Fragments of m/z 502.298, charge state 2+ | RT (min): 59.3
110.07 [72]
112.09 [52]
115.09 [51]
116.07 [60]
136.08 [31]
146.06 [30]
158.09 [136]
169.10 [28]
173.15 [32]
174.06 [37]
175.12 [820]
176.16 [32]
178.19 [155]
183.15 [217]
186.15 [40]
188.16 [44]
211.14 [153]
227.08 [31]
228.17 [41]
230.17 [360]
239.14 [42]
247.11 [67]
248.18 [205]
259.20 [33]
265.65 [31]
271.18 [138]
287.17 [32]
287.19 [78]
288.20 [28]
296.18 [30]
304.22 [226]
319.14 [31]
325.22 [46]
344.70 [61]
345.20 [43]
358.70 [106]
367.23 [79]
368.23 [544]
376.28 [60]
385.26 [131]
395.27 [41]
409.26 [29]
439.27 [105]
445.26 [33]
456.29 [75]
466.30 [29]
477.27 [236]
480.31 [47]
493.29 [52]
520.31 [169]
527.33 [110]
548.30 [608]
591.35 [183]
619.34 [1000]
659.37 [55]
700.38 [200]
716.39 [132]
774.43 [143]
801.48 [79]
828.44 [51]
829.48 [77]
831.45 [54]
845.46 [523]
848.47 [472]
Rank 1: (tmt)-GW(kyn)AAPIR - 90%
Monoisotopic mass: 1002.5814 Da
Share of listed intensity explained: 64%
Bond coverage: 6 of 6
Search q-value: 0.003
Observed mass: 1002.581 Da
Stretches of unproven order: none
Matched peaks:
110.07 [72] = ?
112.09 [52] = R-NH3 immonium
115.09 [51] = ?
116.07 [60] = ?
136.08 [31] = ?
146.06 [30] = ?
158.09 [136] = y_1-NH3
169.10 [28] = int AP
173.15 [32] = ?
174.06 [37] = ?
175.12 [820] = y_1
176.16 [32] = ?
178.19 [155] = ?
183.15 [217] = int PI-CO
186.15 [40] = ?
188.16 [44] = ?
211.14 [153] = int PI
227.08 [31] = ?
228.17 [41] = ?
230.17 [360] = cleaved tag
239.14 [42] = ?
247.11 [67] = ?
248.18 [205] = ?
259.20 [33] = a_1
265.65 [31] = ?
271.18 [138] = y_2-NH3
287.17 [32] = ?
287.19 [78] = b_1
288.20 [28] = y_2
296.18 [30] = ?
304.22 [226] = ?
319.14 [31] = ?
325.22 [46] = ?
344.70 [61] = ?
345.20 [43] = ?
358.70 [106] = ?
367.23 [79] = ?
368.23 [544] = y_3-NH3
376.28 [60] = ?
385.26 [131] = y_3
395.27 [41] = ?
409.26 [29] = ?
439.27 [105] = y_4-NH3
445.26 [33] = ?
456.29 [75] = y_4
466.30 [29] = ?
477.27 [236] = b_2
480.31 [47] = ?
493.29 [52] = precursor-H2O²⁺
520.31 [169] = a_3
527.33 [110] = y_5
548.30 [608] = b_3
591.35 [183] = a_4
619.34 [1000] = b_4
659.37 [55] = ?
700.38 [200] = y_6-NH3
716.39 [132] = b_5
774.43 [143] = ?
801.48 [79] = a_6
828.44 [51] = ?
829.48 [77] = b_6
831.45 [54] = ?
845.46 [523] = ?
848.47 [472] = ?

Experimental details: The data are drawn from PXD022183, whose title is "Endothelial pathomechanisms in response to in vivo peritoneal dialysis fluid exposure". Organism: Homo sapiens. Proteolysis: trypsin. Instrument: Q Exactive; fragmentation: HCD.